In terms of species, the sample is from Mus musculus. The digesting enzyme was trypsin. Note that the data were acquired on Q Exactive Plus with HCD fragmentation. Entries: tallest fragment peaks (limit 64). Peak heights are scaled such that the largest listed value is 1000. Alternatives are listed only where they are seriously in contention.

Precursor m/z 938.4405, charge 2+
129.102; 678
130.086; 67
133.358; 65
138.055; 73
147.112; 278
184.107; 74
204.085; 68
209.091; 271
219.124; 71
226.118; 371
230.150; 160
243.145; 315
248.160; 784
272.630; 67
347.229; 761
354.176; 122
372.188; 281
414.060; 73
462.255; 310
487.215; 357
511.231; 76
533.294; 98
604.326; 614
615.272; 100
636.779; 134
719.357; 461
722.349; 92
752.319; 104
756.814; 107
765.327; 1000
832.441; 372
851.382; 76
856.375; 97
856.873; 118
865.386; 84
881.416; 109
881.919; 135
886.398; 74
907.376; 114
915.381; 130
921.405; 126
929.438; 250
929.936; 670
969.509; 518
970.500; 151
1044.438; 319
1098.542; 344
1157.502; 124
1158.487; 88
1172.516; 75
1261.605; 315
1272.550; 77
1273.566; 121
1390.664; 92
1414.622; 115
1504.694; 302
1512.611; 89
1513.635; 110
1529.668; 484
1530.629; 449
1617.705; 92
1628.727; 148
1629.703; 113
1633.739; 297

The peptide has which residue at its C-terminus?
It is lysine (K).

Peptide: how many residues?
It contains 16 residues.

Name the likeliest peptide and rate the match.
NKEDQYEHLDAADVTK
Est. probability: 0.99

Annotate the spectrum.
| m/z | ion |
|---|---|
| 147.112 | y1+ |
| 248.160 | y2+ |
| 347.229 | y3+ |
| 462.255 | y4+ |
| 533.294 | y5+ |
| 604.326 | y6+ |
| 719.357 | y7+ |
| 832.441 | y8+ |
| 969.509 | y9+ |
| 1098.542 | y10+ |
| 1261.605 | y11+ |
| 1504.694 | y13+ |
| 1633.739 | y14+ |
| 881.416 | y15++ |
| 243.145 | b2+ |
| 372.188 | b3+ |
| 487.215 | b4+ |
| 615.272 | b5+ |
| 907.376 | b7+ |
| 1044.438 | b8+ |
| 1272.550 | b10+ |
| 636.779 | b10++ |
| 1414.622 | b12+ |
| 765.327 | b13++ |
| 1628.727 | b14+ |
| 865.386 | b15++ |
| 129.102 | y1-H2O+ |
| 130.086 | y1-NH3+ |
| 230.150 | y2-H2O+ |
| 226.118 | b2-NH3+ |
| 354.176 | b3-H2O+ |
| 1512.611 | b13-NH3+ |
| 756.814 | b13-NH3++ |
| 856.375 | b15-H2O++ |
| 856.873 | b15-NH3++ |
| 929.438 | precursor-H2O++ |
| 929.936 | precursor-NH3++ |
| 881.919 | y15++ M+1 |

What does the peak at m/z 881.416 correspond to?
The ion at m/z 881.416 is y15++, corresponding to the last 15 residues (KEDQYEHLDAADVTK), charge 2+.

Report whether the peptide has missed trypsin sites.
1 skipped, after K2.